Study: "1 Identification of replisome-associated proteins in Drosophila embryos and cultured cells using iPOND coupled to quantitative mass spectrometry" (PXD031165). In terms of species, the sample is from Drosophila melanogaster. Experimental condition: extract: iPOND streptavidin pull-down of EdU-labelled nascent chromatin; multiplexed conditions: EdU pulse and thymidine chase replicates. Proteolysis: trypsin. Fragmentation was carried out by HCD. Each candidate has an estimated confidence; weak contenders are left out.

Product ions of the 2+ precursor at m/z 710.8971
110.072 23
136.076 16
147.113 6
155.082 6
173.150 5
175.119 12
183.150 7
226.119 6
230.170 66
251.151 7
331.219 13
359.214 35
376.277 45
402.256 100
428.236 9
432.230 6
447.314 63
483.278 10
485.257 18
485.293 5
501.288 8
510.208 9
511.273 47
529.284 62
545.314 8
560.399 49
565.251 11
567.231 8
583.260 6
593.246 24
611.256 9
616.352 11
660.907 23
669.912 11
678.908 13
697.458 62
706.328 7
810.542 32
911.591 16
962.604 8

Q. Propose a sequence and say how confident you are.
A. (+229.16)-EC(+47.98)TIHLAK(+229.16) (90%)

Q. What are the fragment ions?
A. 110.072 H immonium; 230.170 tag ion; 251.151 int IH; 331.219 a1; 359.214 b1; 376.277 y1; 447.314 y2; 510.208 b2; 560.399 y3; 583.260 a3; 593.246 b3-18; 611.256 b3; 697.458 y4; 706.328 b4-18; 810.542 y5; 911.591 y6

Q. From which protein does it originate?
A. Large ribosomal subunit protein eL31 (RpL31, Q9V597), residues 21 to 28.

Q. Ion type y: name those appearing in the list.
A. y1, y2, y3, y4, y5 and y6.

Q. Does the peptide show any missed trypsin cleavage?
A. None present.